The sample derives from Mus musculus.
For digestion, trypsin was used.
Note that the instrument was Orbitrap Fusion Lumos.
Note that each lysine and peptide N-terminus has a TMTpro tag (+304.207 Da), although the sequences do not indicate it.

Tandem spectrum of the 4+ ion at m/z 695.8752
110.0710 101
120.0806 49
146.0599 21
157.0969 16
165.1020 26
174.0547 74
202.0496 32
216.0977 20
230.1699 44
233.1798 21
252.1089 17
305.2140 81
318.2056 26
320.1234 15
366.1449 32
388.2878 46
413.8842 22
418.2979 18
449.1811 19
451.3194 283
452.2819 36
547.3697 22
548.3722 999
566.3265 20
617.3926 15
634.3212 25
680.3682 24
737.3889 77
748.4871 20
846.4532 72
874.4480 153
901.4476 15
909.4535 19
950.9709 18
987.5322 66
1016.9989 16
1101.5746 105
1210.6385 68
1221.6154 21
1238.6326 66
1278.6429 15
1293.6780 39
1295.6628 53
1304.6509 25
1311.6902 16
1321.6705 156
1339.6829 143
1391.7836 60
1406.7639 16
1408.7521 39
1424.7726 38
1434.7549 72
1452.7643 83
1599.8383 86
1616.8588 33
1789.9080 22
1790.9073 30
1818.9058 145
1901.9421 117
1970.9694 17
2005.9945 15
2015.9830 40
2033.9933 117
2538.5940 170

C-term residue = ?
Lysine, symbol K.

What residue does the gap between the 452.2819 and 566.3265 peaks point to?
The difference is 114.0446, which corresponds to asparagine (N), residue mass 114.0429.

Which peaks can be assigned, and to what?
110.0710 [Imm-H], 120.0806 [Imm-F], 216.0977 [internal TN], 252.1089 [internal NH], 305.2140 [whole tag], 318.2056 [y3(2+)], 320.1234 [internal W[+31.9898]T], 366.1449 [internal FW[+31.9898]], 451.3194 [y1], 452.2819 [b1], 548.3722 [y2], 566.3265 [b2], 617.3926 [y3-H2O], 680.3682 [b4], 737.3889 [b5], 748.4871 [y4], 846.4532 [a6], 874.4480 [b6], 909.4535 [b13(2+)], 950.9709 [b14-H2O(2+)], 987.5322 [b7], 1016.9989 [b15(2+)], 1101.5746 [b8], 1210.6385 [a9], 1221.6154 [b9-NH3], 1238.6326 [b9], 1311.6902 [y8-NH3], 1321.6705 [b10-H2O], 1339.6829 [b10], 1424.7726 [y9-NH3], 1434.7549 [b11-H2O], 1452.7643 [b11], 1599.8383 [b12], 2015.9830 [b15-NH3]

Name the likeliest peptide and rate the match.
FNGGGHINHTIFW[+31.9898]TNLSPK - 90%

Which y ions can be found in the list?
y1, y2, y3 and y4.